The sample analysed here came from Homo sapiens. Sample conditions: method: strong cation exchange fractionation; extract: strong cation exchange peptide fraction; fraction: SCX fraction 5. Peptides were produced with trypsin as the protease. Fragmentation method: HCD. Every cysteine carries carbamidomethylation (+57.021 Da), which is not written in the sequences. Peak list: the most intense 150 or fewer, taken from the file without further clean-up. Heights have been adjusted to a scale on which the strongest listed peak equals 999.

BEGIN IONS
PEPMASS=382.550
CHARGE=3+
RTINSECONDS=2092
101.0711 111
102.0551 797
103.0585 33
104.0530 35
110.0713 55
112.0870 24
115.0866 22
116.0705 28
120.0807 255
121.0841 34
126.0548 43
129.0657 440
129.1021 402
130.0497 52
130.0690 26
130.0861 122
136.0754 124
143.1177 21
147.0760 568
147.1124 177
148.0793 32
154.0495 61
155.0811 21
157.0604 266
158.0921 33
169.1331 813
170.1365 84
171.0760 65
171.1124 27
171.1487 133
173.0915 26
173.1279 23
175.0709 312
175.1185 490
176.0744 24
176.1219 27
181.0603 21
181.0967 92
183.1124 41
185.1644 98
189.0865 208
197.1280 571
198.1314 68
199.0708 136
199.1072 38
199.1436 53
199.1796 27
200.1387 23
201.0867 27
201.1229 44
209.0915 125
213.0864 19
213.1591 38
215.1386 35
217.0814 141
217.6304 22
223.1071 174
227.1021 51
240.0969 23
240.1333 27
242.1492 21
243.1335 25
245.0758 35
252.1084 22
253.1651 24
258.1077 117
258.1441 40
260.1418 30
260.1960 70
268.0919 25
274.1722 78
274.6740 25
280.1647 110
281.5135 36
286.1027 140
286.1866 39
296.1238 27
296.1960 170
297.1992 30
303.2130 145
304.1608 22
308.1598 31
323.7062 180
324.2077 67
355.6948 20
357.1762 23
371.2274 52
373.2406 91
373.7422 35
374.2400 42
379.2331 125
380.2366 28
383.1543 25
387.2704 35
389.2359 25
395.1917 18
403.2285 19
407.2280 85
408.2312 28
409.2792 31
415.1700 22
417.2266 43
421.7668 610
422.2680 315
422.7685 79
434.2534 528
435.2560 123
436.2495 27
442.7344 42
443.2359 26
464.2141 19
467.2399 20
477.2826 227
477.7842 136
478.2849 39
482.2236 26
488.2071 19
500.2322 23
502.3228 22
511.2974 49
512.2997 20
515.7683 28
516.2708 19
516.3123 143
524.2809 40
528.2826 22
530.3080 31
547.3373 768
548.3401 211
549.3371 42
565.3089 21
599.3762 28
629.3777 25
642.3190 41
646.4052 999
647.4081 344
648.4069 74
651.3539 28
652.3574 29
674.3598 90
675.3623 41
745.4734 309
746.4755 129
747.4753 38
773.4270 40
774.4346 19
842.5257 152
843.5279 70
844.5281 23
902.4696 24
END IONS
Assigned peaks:
imm E 102.0551
imm E 13C 103.0585
imm M 104.0530
imm R-NH3 112.0870
a_2 147.0760
a_2 13C 148.0793
b_2-H2O 157.0604
y_1-NH3 158.0921
int PV-CO 169.1331
int PV-CO 13C 170.1365
int VV-CO 171.1487
b_2 175.0709
y_1 175.1185
b_2 13C 176.0744
y_1 13C 176.1219
int VI-CO 185.1644
int SE-CO 189.0865
int PV 197.1280
int PV 13C 198.1314
int SE-H2O 199.0708
int EP-CO 199.1072
int VV 199.1436
int EP-H2O 209.0915
int VI 213.1591
int SE 217.0814
y_3++ 217.6304
int EP 227.1021
int MK 260.1418
y_4++ 274.1722
y_4++ 13C 274.6740
y_7+++ 281.5135
b_3-H2O 286.1027
y_2-NH3 286.1866
int PVV 296.1960
int PVV 13C 297.1992
y_2 303.2130
y_5++ 323.7062
y_5++ 13C 324.2077
y_6++ 373.2406
y_6++ 13C 373.7422
int PVVI 409.2792
y_3-NH3 417.2266
y_7++ 421.7668
y_7++ 13C 422.2680
y_7++ 13C2 422.7685
y_3 434.2534
y_3 13C 435.2560
y_8-H2O++ 477.2826
y_8-H2O++ 13C 477.7842
y_8-H2O++ 13C2 478.2849
b_5-H2O 482.2236
b_5 500.2322
y_4-NH3 530.3080
y_4 547.3373
y_4 13C 548.3401
y_5-NH3 629.3777
y_5 646.4052
y_5 13C 647.4081
y_5 13C2 648.4069
y_6 745.4734
y_6 13C 746.4755
y_6 13C2 747.4753
y_7 842.5257
y_7 13C 843.5279
y_7 13C2 844.5281
Peptide: SSEPVVIMKR
Match probability: 99%
Close rivals: none found
Cleavages seen: 8 of 9
Source protein: Proliferation marker protein Ki-67 (MKI67, P46013)
Taxon: Homo sapiens